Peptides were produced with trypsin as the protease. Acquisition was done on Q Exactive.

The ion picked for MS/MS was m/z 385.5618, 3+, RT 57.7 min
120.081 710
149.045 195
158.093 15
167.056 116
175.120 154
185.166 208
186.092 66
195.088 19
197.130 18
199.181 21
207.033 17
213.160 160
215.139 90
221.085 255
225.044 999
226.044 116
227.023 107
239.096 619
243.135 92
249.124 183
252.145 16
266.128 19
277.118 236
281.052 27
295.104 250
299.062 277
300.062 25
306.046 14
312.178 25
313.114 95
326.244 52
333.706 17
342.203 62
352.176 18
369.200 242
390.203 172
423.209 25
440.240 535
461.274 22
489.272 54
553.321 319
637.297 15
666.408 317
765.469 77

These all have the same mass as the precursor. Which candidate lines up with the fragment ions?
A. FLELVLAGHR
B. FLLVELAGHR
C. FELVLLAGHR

Option C.

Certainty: confident, 99%
Annotated peaks:
  175.120 y1 +R
  312.178 y2 +H
  369.200 y3 +G
  440.240 y4 +A
  553.321 y5 +L
  666.408 y6 +L
  333.706 y6²⁺
  765.469 y7 +V
  277.118 b2 +FE
  390.203 b3 +L
  489.272 b4 +V
  158.093 y1-NH3
  352.176 y3-NH3
  423.209 y4-NH3
  249.124 a2
  461.274 a4
  185.166 int(LV-CO)
  195.088 int(GH)
  213.160 int(LV)
  215.139 int(EL-CO)
  243.135 int(EL)
  266.128 int(AGH)
  326.244 int(LVL)
  342.203 int(ELV)
  120.081 immonium F